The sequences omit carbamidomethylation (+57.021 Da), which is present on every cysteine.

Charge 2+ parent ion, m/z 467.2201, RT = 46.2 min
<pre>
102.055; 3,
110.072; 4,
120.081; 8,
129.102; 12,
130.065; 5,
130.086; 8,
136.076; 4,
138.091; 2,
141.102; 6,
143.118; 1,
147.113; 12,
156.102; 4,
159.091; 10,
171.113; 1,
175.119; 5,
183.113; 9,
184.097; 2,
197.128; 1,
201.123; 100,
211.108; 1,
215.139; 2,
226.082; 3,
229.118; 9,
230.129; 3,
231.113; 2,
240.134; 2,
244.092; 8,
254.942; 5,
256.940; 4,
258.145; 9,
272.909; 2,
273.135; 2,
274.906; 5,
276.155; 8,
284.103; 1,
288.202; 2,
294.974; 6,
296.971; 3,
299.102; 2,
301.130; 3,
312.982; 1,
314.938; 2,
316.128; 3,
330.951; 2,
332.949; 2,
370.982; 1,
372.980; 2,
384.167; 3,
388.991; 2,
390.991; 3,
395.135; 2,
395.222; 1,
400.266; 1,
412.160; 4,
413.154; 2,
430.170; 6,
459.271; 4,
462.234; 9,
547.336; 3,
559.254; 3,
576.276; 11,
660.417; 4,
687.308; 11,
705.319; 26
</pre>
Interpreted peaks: a2 = 201.123; y5 = 705.319; y1 = 147.113; y1-H2O = 129.102; y4 = 576.276; y5-H2O = 687.308; immonium W = 159.091; b2 = 229.118; y3 = 462.234; y2-H2O = 258.145; y2 = 276.155; int EN = 244.092; y1-NH3 = 130.086; int ENW = 430.170; int ENW-H2O = 412.160; immonium E = 102.055; int NW = 301.130; int WE = 316.128; y4-NH3 = 559.254; int EN-H2O = 226.082; int NW-CO = 273.135; b2-H2O = 211.108
Peptide call: DLENWEK
P(correct): 0.99
Modifications: none | Calculated mass: 932.4240 Da | Share of listed intensity explained: 67% | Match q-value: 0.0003 | Species: Homo sapiens | Order not fixed by the main ion series: D1-L2

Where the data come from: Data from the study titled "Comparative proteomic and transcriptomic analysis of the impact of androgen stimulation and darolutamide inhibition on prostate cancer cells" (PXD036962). The sample analysed here came from Homo sapiens. VCaP cells lysed in 5% SDS, trypsin digestion (S-trap), high-pH reverse phase fractionation into 6 fractions, 2 h nanoLC-MS/MS on Q Exactive Plus, label-free quantification with MaxQuant. The sample: strain: VCaP; material: prostate cancer cell line. Protein cleavage by trypsin. MS/MS on Q Exactive Plus, fragmentation by HCD.